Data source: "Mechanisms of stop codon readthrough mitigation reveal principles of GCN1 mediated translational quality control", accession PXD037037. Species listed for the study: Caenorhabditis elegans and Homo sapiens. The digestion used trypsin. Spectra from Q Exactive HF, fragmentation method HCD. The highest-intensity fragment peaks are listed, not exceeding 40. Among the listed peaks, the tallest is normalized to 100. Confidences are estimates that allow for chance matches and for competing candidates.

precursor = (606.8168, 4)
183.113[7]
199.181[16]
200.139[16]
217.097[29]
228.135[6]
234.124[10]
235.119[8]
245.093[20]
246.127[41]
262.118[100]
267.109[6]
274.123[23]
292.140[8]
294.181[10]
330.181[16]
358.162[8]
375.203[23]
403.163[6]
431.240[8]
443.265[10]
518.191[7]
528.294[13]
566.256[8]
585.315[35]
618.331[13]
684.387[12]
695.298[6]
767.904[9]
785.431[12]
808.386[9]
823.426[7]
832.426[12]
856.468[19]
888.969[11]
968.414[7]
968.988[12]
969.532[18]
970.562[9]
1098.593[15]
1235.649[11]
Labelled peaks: 294.181 [y2 +FK] | 431.240 [y3 +H] | 528.294 [y4 +P] | 585.315 [y5 +G] | 684.387 [y6 +V] | 785.431 [y7 +T] | 856.468 [y8 +A] | 1098.593 [y10 +EI] | 1235.649 [y11 +H] | 618.331 [y11^2] | 767.904 [y14^2 +DLA] | 832.426 [y15^2 +E] | 888.969 [y16^2 +L] | 968.988 [y17^2 +C[+57.0215]] | 262.118 [b2 +FN] | 375.203 [b3 +I] | 823.426 [y15-H2O^2] | 245.093 [b2-NH3] | 234.124 [a2] | 200.139 [int(NI-CO)] | 228.135 [int(NI)] | 235.119 [int(PH)] | 246.127 [int(IC[+57.0215]-CO)] | 267.109 [int(HE)] | 274.123 [int(IC[+57.0215])] | 292.140 [int(GPH)] | 358.162 [int(LED)] | 403.163 [int(C[+57.0215]LE)] | 518.191 [int(C[+57.0215]LED)]
ID: FNIIC[+57.0215]LEDLAHEIATVGPHFK
Estimated confidence: 0.99
Competing matches: none
PTMs: carbamidomethylation on C5; Molecular formula: C111H170N28O31S; Monoisotopic mass: 2423.2308 Da; Share of listed intensity explained: 78%; Bonds covered: 15 of 20; Species: Caenorhabditis elegans; Neutral mass: 2423.238 Da; Stretches of unproven order: F1-N2, D8-A10, E12-I13, F20-K21